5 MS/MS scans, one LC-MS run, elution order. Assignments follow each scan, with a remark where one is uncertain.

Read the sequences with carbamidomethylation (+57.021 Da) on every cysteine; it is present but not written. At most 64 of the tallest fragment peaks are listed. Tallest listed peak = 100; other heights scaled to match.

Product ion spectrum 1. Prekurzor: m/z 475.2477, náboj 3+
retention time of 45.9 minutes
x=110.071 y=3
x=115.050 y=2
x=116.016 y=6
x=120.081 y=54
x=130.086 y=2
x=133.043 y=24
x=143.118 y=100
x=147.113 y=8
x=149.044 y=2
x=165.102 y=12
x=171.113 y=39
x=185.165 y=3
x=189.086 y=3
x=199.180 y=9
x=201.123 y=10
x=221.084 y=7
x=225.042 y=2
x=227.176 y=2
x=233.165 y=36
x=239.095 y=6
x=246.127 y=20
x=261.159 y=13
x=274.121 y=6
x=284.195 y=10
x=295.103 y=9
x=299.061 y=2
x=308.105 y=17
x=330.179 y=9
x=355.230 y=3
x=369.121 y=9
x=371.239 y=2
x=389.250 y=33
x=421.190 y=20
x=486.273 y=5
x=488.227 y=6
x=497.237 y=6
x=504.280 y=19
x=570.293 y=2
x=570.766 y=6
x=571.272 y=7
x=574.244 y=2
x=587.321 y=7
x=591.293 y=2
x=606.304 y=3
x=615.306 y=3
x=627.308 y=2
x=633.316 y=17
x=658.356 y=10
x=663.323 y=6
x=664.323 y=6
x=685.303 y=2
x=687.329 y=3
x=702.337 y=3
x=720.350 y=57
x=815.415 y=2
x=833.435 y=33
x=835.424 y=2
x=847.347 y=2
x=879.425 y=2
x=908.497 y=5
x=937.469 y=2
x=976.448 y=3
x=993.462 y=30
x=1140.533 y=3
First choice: AVLFCLSEDKKN 0.99
Chemical formula: C62H102N16O20S | Calculated mass: 1422.7177 Da | Order not shown by the fragments: A1-V2, K11-N12
Annotation: 261.159 -> y2, 389.250 -> y3, 504.280 -> y4, 633.316 -> y5, 720.350 -> y6, 833.435 -> y7, 993.462 -> y8, 497.237 -> y8^2, 1140.533 -> y9, 570.766 -> y9^2, 627.308 -> y10^2, 171.113 -> b2, 284.195 -> b3, 591.293 -> b5, 115.050 -> y1-H2O, 371.239 -> y3-H2O, 486.273 -> y4-H2O, 615.306 -> y5-H2O, 702.337 -> y6-H2O, 815.415 -> y7-H2O, 976.448 -> y8-NH3, 488.227 -> y8-H2O^2, 143.118 -> a2, 201.123 -> int LS, 246.127 -> int CL-CO, 274.121 -> int CL, 308.105 -> int FC, 421.190 -> int LFC, 120.081 -> Imm-F, 133.043 -> Imm-C(cam), 571.272 -> y9^2 iso1

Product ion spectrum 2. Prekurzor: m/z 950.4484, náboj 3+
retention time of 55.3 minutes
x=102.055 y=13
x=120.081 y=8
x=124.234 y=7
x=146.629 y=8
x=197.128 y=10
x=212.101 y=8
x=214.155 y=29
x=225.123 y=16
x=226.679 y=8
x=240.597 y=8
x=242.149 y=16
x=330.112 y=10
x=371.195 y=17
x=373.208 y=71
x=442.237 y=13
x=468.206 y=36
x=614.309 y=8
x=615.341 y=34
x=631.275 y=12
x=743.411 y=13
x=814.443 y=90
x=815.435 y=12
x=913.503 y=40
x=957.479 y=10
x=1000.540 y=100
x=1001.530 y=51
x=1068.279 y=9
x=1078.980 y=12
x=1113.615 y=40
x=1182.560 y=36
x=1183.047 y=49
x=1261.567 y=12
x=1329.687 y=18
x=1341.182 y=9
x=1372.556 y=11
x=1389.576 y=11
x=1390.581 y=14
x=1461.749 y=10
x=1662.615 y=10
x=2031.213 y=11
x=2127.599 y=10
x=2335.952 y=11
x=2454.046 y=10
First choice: QLEDPN(+0.98)GSFSNAEMSELSVAQKPEKL 0.55
Annotation: 242.149 -> b2, 371.195 -> b3, 1390.581 -> b13, 1182.560 -> b22^2, 225.123 -> b2-NH3, 468.206 -> b4-H2O, 1372.556 -> b13-H2O, 214.155 -> a2, 102.055 -> Imm-E, 120.081 -> Imm-F

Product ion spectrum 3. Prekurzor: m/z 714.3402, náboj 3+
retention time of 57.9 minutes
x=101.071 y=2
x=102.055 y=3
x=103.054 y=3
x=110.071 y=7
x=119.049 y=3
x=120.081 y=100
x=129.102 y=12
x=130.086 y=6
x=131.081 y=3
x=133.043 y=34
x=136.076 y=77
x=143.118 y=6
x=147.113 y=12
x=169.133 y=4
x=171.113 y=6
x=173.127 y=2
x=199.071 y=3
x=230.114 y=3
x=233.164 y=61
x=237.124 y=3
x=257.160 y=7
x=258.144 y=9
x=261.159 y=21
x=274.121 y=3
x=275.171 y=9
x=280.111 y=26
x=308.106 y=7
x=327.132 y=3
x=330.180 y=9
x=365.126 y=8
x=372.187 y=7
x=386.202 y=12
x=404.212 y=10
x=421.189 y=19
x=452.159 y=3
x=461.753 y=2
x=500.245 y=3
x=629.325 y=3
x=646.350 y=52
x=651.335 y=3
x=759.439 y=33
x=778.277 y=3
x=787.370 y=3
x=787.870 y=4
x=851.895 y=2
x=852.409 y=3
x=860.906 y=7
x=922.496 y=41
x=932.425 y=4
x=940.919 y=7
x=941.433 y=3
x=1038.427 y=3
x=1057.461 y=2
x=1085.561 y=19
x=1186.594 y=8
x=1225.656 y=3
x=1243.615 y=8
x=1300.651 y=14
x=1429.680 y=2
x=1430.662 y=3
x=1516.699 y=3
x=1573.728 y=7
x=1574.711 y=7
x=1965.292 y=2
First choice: FLCFGSEGGTYYIKEQ(+0.98)KL 0.25; else FLCFGSEGGTYYIKEQKL as its M+1 isotope 0.15; else TGTFIVIDAM(+15.99)MAMMHAEQK 0.10
Annotation for the first candidate: 261.159 -> b2, 421.189 -> b3, 941.433 -> b16^2, 1225.656 -> y10-H2O, 852.409 -> y15-NH3^2, 1038.427 -> b10-H2O, 932.425 -> b16-H2O^2, 233.164 -> a2, 365.126 -> int CFG, 452.159 -> int CFGS, 102.055 -> Imm-E, 120.081 -> Imm-F, 133.043 -> Imm-C(cam), 136.076 -> Imm-Y

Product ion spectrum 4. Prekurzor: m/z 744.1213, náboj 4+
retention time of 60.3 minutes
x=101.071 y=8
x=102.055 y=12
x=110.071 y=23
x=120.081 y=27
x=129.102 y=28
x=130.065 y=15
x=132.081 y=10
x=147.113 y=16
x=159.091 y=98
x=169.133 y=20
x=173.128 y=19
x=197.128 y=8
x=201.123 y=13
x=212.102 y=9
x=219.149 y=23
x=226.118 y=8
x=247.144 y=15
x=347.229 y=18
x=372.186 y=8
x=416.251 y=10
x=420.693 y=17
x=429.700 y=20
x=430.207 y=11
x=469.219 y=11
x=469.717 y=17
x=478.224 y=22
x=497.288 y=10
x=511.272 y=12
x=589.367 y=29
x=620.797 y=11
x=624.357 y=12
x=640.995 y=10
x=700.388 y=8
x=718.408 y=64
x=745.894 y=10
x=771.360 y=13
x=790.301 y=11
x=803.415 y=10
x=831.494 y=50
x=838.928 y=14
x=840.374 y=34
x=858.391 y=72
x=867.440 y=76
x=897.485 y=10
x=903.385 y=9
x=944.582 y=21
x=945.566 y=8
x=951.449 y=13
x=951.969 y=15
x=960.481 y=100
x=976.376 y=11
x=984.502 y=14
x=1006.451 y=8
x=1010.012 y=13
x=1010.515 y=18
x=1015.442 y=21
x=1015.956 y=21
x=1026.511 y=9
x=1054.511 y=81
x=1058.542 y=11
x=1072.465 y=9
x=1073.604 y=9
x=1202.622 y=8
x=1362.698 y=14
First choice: FVIHCNSPVWGADKCEELLEKTVKN 0.99
Chemical formula: C131H205N35O40S2 | Calculated mass: 2972.4524 Da | Order not shown by the fragments: F1-V2, I3-H4, C5-N6, C15-E17, K21-N25
Annotation: 589.367 -> y5, 197.128 -> y5^3, 718.408 -> y6, 831.494 -> y7, 416.251 -> y7^2, 944.582 -> y8, 1362.698 -> y11, 745.894 -> y12^2, 803.415 -> y13^2, 838.928 -> y14^2, 867.440 -> y15^2, 960.481 -> y16^2, 1010.012 -> y17^2, 1058.542 -> y18^2, 247.144 -> b2, 497.288 -> b4, 771.360 -> b6, 858.391 -> b7, 429.700 -> b7^2, 478.224 -> b8^2, 1054.511 -> b9, 620.797 -> b10^2, 1015.442 -> b17^2, 951.969 -> y16-NH3^2, 840.374 -> b7-H2O, 420.693 -> b7-H2O^2, 469.219 -> b8-H2O^2, 469.717 -> b8-NH3^2, 1006.451 -> b17-H2O^2, 219.149 -> a2, 173.128 -> int TV-CO, 201.123 -> int TV, 372.186 -> int GADK, 102.055 -> Imm-E, 110.071 -> Imm-H, 120.081 -> Imm-F, 159.091 -> Imm-W, 1010.515 -> y17^2 iso1

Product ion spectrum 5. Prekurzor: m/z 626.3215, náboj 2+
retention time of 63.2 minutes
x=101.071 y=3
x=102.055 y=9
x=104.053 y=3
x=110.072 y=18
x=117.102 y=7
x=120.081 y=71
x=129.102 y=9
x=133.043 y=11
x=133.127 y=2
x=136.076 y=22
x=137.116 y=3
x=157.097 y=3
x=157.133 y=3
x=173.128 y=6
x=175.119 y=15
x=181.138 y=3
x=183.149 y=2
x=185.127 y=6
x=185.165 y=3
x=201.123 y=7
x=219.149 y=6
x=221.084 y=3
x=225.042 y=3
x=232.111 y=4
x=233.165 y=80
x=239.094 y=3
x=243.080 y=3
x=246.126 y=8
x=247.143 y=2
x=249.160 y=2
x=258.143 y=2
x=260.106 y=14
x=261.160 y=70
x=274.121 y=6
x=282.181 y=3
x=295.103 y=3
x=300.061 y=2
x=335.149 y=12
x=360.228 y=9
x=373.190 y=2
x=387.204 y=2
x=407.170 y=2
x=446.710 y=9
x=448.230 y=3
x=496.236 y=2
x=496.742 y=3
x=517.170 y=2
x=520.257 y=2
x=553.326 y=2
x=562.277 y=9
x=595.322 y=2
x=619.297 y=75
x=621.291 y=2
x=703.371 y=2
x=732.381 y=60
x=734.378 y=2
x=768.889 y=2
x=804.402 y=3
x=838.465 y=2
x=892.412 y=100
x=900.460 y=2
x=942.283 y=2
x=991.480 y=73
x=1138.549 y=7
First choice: LFVCLGNICR 0.99
Chemical formula: C54H90N16O14S2 | Calculated mass: 1250.6264 Da | Order not shown by the fragments: none
Annotation: 175.119 -> y1, 335.149 -> y2, 448.230 -> y3, 562.277 -> y4, 619.297 -> y5, 732.381 -> y6, 892.412 -> y7, 446.710 -> y7^2, 991.480 -> y8, 1138.549 -> y9, 261.160 -> b2, 360.228 -> b3, 520.257 -> b4, 804.402 -> b7, 900.460 -> b8-NH3, 233.165 -> a2, 219.149 -> int FV-CO, 232.111 -> int VC-CO, 246.126 -> int CL-CO, 247.143 -> int FV, 260.106 -> int VC, 274.121 -> int CL, 373.190 -> int VCL, 120.081 -> Imm-F, 133.043 -> Imm-C(cam)

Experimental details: Taxonomy: Homo sapiens. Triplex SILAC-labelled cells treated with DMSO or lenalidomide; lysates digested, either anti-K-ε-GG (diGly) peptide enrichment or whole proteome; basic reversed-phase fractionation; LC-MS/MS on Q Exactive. Sample conditions: extract: diGly (K-epsilon-GG) ubiquitin remnant enrichment; method: triplex SILAC (light/medium/heavy), basic reversed-phase fractionation, Q Exactive; silac mix: light lenalidomide 1 uM, medium lenalidomide 0.1 uM, heavy DMSO; fraction: 1. Spectra were acquired by HCD fragmentation.